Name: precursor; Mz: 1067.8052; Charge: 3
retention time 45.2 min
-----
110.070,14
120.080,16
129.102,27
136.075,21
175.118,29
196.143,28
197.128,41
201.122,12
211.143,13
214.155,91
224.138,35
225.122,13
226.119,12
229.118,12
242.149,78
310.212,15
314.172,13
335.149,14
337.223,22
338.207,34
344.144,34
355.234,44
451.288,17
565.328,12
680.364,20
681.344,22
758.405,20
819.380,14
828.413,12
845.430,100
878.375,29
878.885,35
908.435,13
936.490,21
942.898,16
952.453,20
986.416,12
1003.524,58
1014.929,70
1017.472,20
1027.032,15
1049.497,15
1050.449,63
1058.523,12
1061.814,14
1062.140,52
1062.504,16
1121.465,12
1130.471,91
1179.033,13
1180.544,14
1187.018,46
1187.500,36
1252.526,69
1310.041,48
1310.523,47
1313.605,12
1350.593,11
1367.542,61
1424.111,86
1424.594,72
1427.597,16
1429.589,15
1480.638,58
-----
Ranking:
1. QLILDDMLC(+57.02)AGSEGRDSC(+57.02)YGDSGGPLVC(+57.02)R (confident)
Modified residues: carbamidomethylation on C9, carbamidomethylation on C18 and carbamidomethylation on C28
Formula: C129H209N39O48S4
Theoretical neutral mass: 3200.3995 Da
Precursor mass error: -1.8 ppm
Intensity explained: 72%
Cleavages seen: 20 of 28
Precursor neutral mass: 3200.394 Da
Order not fixed by the main ion series: Q1-L2, G14-D16, S17-C18, G23-V27
Peak assignments: 136.08 (imm(Y)), 175.12 (y1), 201.12 (internal-LD-CO), 211.14 (internal-PL), 214.16 (a2), 224.14 (b2-H2O), 225.12 (b2-NH3), 229.12 (internal-LD), 242.15 (b2), 310.21 (internal-PLV), 314.17 (y5-NH3(2+)), 335.15 (y2), 337.22 (b3-H2O), 338.21 (b3-NH3), 344.14 (internal-LDD), 355.23 (b3), 451.29 (b4-NH3), 565.33 (b5-H2O), 680.36 (b6-H2O), 681.34 (b6-NH3), 758.41 (y7), 828.41 (y8-NH3), 845.43 (y8), 878.38 (y16(2+)), 942.90 (y17(2+)), 986.42 (y18(2+)), 1014.93 (y19(2+)), 1017.47 (y10), 1050.45 (y20(2+)), 1061.81 (p-H2O(3+)), 1062.14 (p-NH3(3+)), 1121.47 (b20(2+)), 1130.47 (y21(2+)), 1180.54 (y11), 1187.02 (y22(2+)), 1252.53 (y23(2+)), 1310.04 (y24(2+)), 1367.54 (y25(2+)), 1424.11 (y26(2+)), 1427.60 (y13), 1480.64 (y27(2+))

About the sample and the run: Sample conditions: run type: standard. Precursors were fragmented using HCD. Source: synthetic peptides.